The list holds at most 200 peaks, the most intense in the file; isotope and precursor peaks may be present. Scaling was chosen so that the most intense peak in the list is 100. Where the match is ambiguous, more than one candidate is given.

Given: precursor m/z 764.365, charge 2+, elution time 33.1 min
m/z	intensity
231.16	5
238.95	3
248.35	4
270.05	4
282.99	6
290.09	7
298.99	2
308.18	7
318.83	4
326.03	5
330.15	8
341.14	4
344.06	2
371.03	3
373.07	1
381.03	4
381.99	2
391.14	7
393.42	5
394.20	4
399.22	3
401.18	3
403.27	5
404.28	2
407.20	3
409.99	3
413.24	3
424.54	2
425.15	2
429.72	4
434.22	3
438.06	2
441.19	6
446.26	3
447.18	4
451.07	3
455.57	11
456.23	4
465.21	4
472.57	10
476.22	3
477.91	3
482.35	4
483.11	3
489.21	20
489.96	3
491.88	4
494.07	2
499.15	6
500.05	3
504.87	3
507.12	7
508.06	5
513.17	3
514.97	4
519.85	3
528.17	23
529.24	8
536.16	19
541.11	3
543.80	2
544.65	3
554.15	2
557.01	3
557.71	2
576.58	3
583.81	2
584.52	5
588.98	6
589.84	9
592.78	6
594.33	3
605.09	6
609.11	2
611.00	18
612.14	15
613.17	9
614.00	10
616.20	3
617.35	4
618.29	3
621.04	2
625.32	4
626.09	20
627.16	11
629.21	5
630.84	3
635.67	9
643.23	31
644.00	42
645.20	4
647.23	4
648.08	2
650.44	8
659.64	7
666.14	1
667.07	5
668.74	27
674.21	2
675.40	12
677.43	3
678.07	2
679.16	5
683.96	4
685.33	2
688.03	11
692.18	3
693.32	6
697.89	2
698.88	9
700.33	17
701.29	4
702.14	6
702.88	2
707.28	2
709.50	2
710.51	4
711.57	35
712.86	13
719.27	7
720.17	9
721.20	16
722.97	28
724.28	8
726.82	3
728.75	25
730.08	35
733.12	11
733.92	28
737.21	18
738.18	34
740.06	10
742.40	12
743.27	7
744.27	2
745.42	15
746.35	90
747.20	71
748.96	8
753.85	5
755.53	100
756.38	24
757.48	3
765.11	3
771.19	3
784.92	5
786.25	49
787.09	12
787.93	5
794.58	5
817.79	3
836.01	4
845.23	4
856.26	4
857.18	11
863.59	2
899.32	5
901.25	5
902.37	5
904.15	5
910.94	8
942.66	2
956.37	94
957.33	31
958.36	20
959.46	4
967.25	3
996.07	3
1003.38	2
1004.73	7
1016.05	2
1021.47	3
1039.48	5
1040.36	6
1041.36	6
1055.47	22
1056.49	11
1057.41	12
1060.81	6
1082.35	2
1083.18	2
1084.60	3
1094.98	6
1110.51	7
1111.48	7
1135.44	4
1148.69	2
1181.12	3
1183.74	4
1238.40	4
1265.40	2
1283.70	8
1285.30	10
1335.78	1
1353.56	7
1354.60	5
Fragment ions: y2 = 290.09 | y4 = 489.21 | y6 = 786.25 | y7 = 899.32 | y8 = 956.37 | y9 = 1055.47 | y9(2+) = 528.17 | y11(2+) = 643.23 | y12(2+) = 700.33 | b6 = 629.21 | b7 = 742.40 | b8 = 902.37 | b9 = 1039.48 | b10 = 1110.51 | b12 = 1353.56 | b9-H2O = 1021.47 | precursor-H2O(2+) = 755.53 | b7 iso1 = 743.27 | y6 iso1 = 787.09 | y8 iso1 = 957.33 | y9 iso1 = 1056.49 | b12 iso1 = 1354.60
Peptide call: EITEVGLC[Carbamidomethyl]HAQDR [very strong]
Modified residues: carbamidomethylation on C8
Bonds covered: 11 of 12
Observed mass: 1526.715 Da
Order not shown by the fragments: T3-E4

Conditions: Digestion of the proteins employed trypsin. Peptides were fragmented with CID. Fragment m/z values are accurate only to about 0.5.